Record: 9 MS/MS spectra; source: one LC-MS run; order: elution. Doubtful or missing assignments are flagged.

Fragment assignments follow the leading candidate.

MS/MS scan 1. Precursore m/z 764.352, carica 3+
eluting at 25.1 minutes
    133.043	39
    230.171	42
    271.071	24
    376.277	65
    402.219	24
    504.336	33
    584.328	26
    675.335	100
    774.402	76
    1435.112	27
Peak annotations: 376.277 y_1 +K[TMT6plex]; 504.336 y_2 +Q; 402.219 b_2 +[TMT6plex]-GD; 675.335 b_4 +LC[Carbamidomethyl]; 774.402 b_5 +V; 133.043 imm(C(cam)); 230.171 whole tag
First choice: [TMT6plex]-GDLC[Carbamidomethyl]VC[Carbamidomethyl]AEENC[Carbamidomethyl]SYQK[TMT6plex]
Estimated probability: 0.90
Alternative assignments: none in contention
Intensity explained: 83%
Cleavages seen: 5 of 14

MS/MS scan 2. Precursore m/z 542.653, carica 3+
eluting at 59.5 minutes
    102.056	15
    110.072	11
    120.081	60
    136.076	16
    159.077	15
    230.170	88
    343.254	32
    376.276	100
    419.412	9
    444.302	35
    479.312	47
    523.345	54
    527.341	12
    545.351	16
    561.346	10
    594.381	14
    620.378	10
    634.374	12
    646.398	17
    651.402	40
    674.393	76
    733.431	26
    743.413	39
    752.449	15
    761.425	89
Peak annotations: 376.276 y_1 +K[TMT6plex]; 523.345 y_2 +F; 594.381 y_3 +A; 651.402 y_4 +G; 752.449 y_5 +T; 343.254 b_1 +[TMT6plex]-L; 444.302 b_2 +T; 545.351 b_3 +T; 674.393 b_4 +E; 761.425 b_5 +S; 634.374 y_4-NH3; 527.341 b_3-H2O; 743.413 b_5-H2O; 646.398 a_4; 733.431 a_5; 159.077 internal-TG; 102.056 imm(E); 120.081 imm(F); 230.170 whole tag
First choice: [TMT6plex]-LTTESLTGAFK[TMT6plex]
Estimated probability: 0.99
Alternative assignments: none in contention
Intensity explained: 88%
Cleavages seen: 10 of 10

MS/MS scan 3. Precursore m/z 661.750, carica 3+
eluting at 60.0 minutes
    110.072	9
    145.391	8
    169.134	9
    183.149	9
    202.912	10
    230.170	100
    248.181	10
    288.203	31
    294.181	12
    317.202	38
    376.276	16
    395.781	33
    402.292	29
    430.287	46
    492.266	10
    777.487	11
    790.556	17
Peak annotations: 376.276 y_1 +K[TMT6plex]; 790.556 y_3 +GK[TMT6plex]; 395.781 y_3²⁺; 777.487 y_10²⁺; 317.202 b_1 +[TMT6plex]-S; 430.287 b_2 +L; 402.292 a_2; 294.181 internal-PPV; 230.170 whole tag
First choice: [TMT6plex]-SLPPVLELDGK[TMT6plex]K[TMT6plex]
Estimated probability: 0.90
Alternative assignments: none in contention
Intensity explained: 76%
Cleavages seen: 4 of 11

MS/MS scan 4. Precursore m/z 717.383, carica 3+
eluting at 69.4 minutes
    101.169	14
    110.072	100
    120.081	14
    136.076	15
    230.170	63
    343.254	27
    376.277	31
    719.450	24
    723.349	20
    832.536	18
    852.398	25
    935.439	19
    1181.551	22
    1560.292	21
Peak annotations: 376.277 y_1 +K[TMT6plex]; 719.450 y_4 +ETL; 832.536 y_5 +L; 723.349 b_4; 852.398 b_5 +E; 1181.551 b_8 +TLD; 935.439 b_6-H2O; 110.072 imm(H); 136.076 imm(Y); 230.170 whole tag
First choice: [TMT6plex]-NSYEETLDHLETLK[TMT6plex]
Estimated probability: 0.45
Alternative assignments: [TMT6plex]-NSYEETLDHLETIK[TMT6plex] (0.45)

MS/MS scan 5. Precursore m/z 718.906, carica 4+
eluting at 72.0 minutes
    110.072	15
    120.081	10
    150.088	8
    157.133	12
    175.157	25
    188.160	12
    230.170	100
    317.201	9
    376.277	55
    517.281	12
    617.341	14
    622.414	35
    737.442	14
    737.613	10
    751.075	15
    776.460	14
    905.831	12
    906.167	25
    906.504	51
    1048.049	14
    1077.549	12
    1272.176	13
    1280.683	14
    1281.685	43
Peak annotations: 376.277 y_1 +K[TMT6plex]; 622.414 y_3 +FV; 737.442 y_4 +D; 317.201 b_1 +[TMT6plex]-S; 517.281 b_3 +AE; 617.341 b_7²⁺; 751.075 b_14³⁺; 120.081 imm(F); 230.170 whole tag
First choice: [TMT6plex]-SAETEK[TMT6plex]ELATMK[TMT6plex]EDFVK[TMT6plex]
Estimated probability: 0.90
Alternative assignments: none in contention
Intensity explained: 49%
Cleavages seen: 6 of 16

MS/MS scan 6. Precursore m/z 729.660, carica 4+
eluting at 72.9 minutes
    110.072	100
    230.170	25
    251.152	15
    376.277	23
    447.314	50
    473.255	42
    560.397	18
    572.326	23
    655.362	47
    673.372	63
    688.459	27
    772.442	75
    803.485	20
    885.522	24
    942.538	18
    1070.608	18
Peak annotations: 376.277 y_1 +K[TMT6plex]; 447.314 y_2 +A; 560.397 y_3 +L; 688.459 y_4 +Q; 803.485 y_5 +D; 473.255 b_2 +[TMT6plex]-DQ; 572.326 b_3 +V; 673.372 b_4 +T; 772.442 b_5 +V; 885.522 b_6 +I; 942.538 b_7 +G; 1070.608 b_9 +AG; 655.362 b_4-H2O; 251.152 internal-LH; 110.072 imm(H); 230.170 whole tag
First choice: [TMT6plex]-DQVTVIGAGVTLHEALAAHDQLAK[TMT6plex]
Estimated probability: 0.99
Alternative assignments: none in contention
Intensity explained: 100%
Cleavages seen: 12 of 23

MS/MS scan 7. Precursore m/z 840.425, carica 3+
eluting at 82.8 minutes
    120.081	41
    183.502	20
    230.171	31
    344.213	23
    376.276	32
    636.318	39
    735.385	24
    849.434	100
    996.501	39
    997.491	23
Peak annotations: 376.276 y_1 +K[TMT6plex]; 344.213 b_1 +[TMT6plex]-N; 636.318 b_3 +YE; 735.385 b_4 +V; 849.434 b_5 +N; 996.501 b_6 +F; 120.081 imm(F); 230.171 whole tag
First choice: [TMT6plex]-NYEVNFVIGEEFDEQTK[TMT6plex]
Estimated probability: 0.90
Alternative assignments: none in contention
Intensity explained: 88%
Cleavages seen: 6 of 16

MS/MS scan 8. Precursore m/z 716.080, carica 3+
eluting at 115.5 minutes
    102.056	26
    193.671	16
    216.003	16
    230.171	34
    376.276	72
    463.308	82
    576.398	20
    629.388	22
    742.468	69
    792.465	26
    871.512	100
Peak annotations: 376.276 y_1 +K[TMT6plex]; 463.308 y_2 +S; 576.398 y_3 +L; 792.465 y_5 +SE; 629.388 b_4; 742.468 b_5 +L; 871.512 b_6 +E; 102.056 imm(E); 230.171 whole tag
First choice: [TMT6plex]-TLQGLEIELQSELSK[TMT6plex]
Estimated probability: 0.99
Alternative assignments: none in contention
Intensity explained: 93%
Cleavages seen: 7 of 14

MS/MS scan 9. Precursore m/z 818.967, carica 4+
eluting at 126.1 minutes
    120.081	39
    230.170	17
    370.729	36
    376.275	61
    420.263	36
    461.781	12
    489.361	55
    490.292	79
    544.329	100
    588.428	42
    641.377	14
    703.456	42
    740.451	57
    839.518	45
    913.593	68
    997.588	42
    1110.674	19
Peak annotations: 376.275 y_1 +K[TMT6plex]; 489.361 y_2 +I; 588.428 y_3 +V; 703.456 y_4 +D; 913.593 y_6 +PL; 544.329 b_3 +[TMT6plex]-SIN; 641.377 b_4 +P; 740.451 b_5 +V; 839.518 b_6 +V; 997.588 b_8 +TG; 1110.674 b_9 +L; 120.081 imm(F); 230.170 whole tag
First choice: [TMT6plex]-SINPVVTGLFGAVAGAASVFGNTPLDVIK[TMT6plex]
Estimated probability: 0.90
Alternative assignments: none in contention
Intensity explained: 79%
Cleavages seen: 11 of 28

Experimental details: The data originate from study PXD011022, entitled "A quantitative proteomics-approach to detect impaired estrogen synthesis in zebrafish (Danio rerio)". The material is from Danio rerio. Tissue homogenized in urea/thiourea/CHAPS/TEAB; TCEP reduction, iodoacetamide alkylation, overnight trypsin digestion; TMT-6plex labelling and pooling; nanoLC gradient 5–95% acetonitrile, data-dependent acquisition on Q Exactive. Proteins were cut into peptides with trypsin. For these measurements the instrument was Q Exactive.